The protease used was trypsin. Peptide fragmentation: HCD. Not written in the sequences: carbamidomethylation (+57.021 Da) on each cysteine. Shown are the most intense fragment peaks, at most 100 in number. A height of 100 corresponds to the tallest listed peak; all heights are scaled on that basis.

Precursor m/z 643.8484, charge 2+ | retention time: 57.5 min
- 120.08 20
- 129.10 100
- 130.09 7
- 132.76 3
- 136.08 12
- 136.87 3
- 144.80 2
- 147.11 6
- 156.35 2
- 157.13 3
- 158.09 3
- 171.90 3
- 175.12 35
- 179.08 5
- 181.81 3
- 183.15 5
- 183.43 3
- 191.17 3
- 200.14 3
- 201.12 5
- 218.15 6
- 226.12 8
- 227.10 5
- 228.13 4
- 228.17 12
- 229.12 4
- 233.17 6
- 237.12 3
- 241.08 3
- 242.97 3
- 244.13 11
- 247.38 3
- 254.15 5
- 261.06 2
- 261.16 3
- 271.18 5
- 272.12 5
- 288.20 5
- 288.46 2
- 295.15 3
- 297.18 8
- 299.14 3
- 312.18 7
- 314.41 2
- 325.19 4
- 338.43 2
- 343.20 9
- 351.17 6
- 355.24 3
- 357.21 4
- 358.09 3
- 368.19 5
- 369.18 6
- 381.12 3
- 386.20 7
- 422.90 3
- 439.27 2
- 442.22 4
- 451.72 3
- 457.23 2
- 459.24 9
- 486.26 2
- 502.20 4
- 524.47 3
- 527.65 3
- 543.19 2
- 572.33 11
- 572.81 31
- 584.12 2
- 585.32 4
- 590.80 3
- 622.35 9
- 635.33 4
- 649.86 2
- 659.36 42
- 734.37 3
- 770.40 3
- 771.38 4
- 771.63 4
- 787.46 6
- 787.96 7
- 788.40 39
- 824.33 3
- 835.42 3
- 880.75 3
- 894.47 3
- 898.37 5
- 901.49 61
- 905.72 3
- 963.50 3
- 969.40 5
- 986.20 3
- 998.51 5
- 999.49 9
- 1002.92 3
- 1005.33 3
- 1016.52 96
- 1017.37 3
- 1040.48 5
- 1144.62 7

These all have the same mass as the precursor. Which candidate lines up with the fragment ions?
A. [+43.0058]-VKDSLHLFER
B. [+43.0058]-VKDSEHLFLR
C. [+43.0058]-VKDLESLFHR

The answer is [+43.0058]-VKDLESLFHR, option C. Tally of matched b and y ions: 7 for A, 9 for B and 12 for C.

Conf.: very strong, 99%
Explained peaks: y8 = 1016.52, y7 = 901.49, y5 = 659.36, y6 = 788.40, y1 = 175.12, y9(2+) = 572.81, Imm-F = 120.08, KD internal = 244.13, y4 = 572.33, y3 = 459.24, y8-NH3 = 999.49, y9 = 1144.62, y2 = 312.18, b3 = 386.20, LF-CO internal = 233.17, b3-NH3 = 369.18, b2-NH3 = 254.15, SL internal = 201.12, y8-H2O = 998.51, b2 = 271.18, b3-H2O = 368.19, y6-NH3 = 771.38, KDL internal = 357.21, DL internal = 229.12, precursor-NH3(2+) = 635.33, y3-NH3 = 442.22, y2-NH3 = 295.15, LF internal = 261.16, y6-H2O = 770.40, y1-NH3 = 158.09, KDLE internal = 486.26